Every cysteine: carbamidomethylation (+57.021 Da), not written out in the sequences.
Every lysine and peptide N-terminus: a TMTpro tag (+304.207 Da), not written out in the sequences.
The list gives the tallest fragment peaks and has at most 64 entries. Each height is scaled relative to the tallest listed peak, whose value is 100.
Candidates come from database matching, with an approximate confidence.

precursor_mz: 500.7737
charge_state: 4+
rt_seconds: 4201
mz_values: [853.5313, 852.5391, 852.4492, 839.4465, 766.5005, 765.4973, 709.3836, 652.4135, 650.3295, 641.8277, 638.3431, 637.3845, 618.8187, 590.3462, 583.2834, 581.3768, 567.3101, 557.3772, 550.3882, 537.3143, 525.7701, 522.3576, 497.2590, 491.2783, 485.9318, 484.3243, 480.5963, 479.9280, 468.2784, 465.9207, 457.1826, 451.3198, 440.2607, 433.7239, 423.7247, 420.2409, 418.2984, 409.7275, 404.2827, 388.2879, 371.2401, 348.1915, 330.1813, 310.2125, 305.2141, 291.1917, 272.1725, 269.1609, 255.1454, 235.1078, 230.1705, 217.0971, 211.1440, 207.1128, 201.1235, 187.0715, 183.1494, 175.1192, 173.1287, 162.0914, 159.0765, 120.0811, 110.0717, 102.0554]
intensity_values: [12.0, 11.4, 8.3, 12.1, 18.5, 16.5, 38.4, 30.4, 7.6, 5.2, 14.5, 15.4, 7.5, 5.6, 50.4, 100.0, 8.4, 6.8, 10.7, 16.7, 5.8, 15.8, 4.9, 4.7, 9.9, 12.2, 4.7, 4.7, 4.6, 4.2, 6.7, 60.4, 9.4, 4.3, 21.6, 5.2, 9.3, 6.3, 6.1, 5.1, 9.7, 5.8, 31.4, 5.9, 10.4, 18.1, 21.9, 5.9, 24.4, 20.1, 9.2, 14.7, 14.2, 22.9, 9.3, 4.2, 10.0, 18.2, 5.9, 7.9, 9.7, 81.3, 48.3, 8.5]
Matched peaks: imm. F 120.0811; y1 451.3198; b8++ 583.2834; imm. H 110.0717; b4 709.3836; b5++ 423.7247; y2 522.3576; y3 637.3845; b3 638.3431; intact tag 305.2141; int(HFGD) 457.1826; b7++ 525.7701; b1 420.2409; b6++ 497.2590; b2 491.2783
Ranking: {"DAFAHFGDVVDAK": "99%"}
Mods: only the fixed ones | Elemental formula: C79[13C]14H140N18[15N]4O26 | Monoisotopic mass: 1999.0660 Da | Intensity explained: 38% | Backbone bonds with an ion: 11 of 12 | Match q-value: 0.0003 | Precursor neutral mass: 1999.066 Da | Residues the ladder does not order: none

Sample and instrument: The sample originates from Arabidopsis thaliana. Cleaved with trypsin. MS2 spectra: HCD, acquired on Q Exactive HF.